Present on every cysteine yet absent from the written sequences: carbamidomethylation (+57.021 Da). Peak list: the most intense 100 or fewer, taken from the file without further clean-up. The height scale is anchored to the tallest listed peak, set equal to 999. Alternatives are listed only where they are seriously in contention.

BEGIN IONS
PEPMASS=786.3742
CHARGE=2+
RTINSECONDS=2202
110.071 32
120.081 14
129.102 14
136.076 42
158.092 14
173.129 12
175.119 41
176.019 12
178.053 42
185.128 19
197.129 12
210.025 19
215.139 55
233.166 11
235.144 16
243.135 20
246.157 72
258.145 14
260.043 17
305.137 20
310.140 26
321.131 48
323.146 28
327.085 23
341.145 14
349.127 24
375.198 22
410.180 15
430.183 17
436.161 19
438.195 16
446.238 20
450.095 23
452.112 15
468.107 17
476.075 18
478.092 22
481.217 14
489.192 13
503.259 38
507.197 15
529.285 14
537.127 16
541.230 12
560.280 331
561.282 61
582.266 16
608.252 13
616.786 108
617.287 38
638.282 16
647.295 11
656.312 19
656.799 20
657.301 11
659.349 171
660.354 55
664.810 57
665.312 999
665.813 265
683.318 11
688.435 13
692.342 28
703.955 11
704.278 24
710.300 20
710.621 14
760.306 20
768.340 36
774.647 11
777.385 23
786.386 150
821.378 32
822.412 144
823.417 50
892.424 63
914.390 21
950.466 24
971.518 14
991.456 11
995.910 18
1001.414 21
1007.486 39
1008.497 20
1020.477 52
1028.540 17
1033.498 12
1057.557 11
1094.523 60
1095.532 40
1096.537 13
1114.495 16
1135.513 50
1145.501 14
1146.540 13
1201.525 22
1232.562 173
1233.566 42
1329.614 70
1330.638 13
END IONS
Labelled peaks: 185.13 = y1 +R(+10); 529.29 = y4 +CIA; 692.34 = y5 +Y; 821.38 = y6 +E; 892.42 = y7 +A; 1020.48 = y8 +Q; 1135.51 = y9 +D; 1232.56 = y10 +P; 616.79 = y10^2; 1329.61 = y11 +P; 665.31 = y11^2; 243.14 = b2 +EL; 438.20 = y7-17^2; 656.31 = y11-18^2; 656.80 = y11-17^2; 215.14 = a2; 310.14 = internal-PPD; 341.15 = internal-PDQ; 541.23 = internal-PDQAE; 638.28 = internal-PPDQAE; 136.08 = immonium Y; 617.29 = y10^2 isotope; 657.30 = y11-17^2 isotope; 665.81 = y11^2 isotope; 1233.57 = y10 isotope
Best hit: ELPPDQAEYCIAR(+10)
Confidence: 99%
Not ruled out: n/a
Mods: a heavy SILAC label on R13
Molecular formula: C61[13C]6H104N14[15N]4O23S
Theoretical neutral mass: 1570.7325 Da
Cleavages seen: 9 of 12
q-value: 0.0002
Neutral mass: 1570.734 Da
Order not shown by the fragments: E1-L2, C10-A12

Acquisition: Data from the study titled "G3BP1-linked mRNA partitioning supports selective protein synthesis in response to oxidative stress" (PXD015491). Sample: Homo sapiens. Conditions of this sample: strain: PC-3; material: cells; extract: streptavidin pull-down of APEX-biotinylated proteins; silac mix: light empty-vector APEX control and heavy APEX-G3BP1. Digestion of the proteins employed trypsin. Spectra from Orbitrap Fusion Lumos, fragmentation method HCD.